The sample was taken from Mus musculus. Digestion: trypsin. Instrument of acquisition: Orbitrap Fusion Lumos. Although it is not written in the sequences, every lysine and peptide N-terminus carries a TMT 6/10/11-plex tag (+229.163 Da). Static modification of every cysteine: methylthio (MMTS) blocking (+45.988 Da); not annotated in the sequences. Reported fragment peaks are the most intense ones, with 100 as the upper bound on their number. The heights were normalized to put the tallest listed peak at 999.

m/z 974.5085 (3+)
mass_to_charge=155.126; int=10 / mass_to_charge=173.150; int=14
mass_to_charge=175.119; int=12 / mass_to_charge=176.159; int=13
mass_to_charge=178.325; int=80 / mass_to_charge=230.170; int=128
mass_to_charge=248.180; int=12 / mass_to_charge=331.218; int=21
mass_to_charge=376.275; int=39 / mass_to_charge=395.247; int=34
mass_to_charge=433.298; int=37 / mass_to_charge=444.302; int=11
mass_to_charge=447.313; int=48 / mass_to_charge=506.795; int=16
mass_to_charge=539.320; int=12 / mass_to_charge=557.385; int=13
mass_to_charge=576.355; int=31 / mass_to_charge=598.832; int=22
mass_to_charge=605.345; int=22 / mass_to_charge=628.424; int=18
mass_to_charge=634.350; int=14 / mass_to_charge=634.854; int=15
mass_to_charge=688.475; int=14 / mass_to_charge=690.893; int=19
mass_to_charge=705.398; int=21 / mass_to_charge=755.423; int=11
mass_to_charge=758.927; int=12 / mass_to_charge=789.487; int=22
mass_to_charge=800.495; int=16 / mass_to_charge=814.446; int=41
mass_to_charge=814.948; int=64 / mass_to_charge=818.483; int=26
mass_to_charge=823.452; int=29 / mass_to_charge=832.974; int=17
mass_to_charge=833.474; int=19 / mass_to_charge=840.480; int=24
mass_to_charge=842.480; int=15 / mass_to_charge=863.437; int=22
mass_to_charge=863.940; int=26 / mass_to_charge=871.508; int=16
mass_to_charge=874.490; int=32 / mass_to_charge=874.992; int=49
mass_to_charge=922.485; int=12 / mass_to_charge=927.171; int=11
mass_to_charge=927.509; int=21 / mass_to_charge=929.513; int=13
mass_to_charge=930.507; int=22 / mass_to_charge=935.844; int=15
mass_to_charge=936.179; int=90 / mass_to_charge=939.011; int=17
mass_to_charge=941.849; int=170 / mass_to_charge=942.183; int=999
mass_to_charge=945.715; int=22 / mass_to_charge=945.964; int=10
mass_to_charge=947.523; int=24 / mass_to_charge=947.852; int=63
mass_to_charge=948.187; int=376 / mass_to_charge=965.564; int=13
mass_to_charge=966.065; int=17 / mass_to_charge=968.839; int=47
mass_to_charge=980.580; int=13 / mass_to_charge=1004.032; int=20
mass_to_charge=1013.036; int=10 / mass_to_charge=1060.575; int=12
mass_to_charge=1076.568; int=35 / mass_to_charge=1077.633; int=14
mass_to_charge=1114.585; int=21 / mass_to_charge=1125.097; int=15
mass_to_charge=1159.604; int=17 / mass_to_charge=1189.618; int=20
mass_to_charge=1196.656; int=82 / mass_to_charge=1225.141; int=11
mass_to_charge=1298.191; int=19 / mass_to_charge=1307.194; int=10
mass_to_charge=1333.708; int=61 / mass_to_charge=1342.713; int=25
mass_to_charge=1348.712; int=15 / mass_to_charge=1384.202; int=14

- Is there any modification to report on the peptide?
  Yes, the following: phosphorylation on T11.

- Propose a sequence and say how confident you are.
  TKYETDAIQRT[+79.9663]EELEEAK
Match confidence: confident, 99%
Also possible: n/a

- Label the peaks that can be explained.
  230.170 → whole tag
331.218 → b(1)+
376.275 → y(1)+
447.313 → y(2)+
576.355 → y(3)+
598.832 → b(6)++
634.350 → b(7)++
634.854 → b(7)++ isotope
688.475 → b(2)+
690.893 → b(8)++
705.398 → y(4)+
814.446 → y(12)-H3PO4++
814.948 → y(12)-H3PO4++ isotope
818.483 → y(5)+
832.974 → b(10)++
833.474 → b(10)++ isotope
863.437 → y(12)++
863.940 → y(12)++ isotope
874.490 → b(11)-H3PO4++
874.992 → b(11)-H3PO4++ isotope
922.485 → y(14)-H3PO4++
929.513 → y(6)-H2O+
939.011 → b(12)-H3PO4++
941.849 → parent-H3PO4+++
947.523 → y(6)+
968.839 → parent-NH3+++
980.580 → b(4)+
1076.568 → y(7)+
1159.604 → y(8)-H3PO4+
1196.656 → b(6)+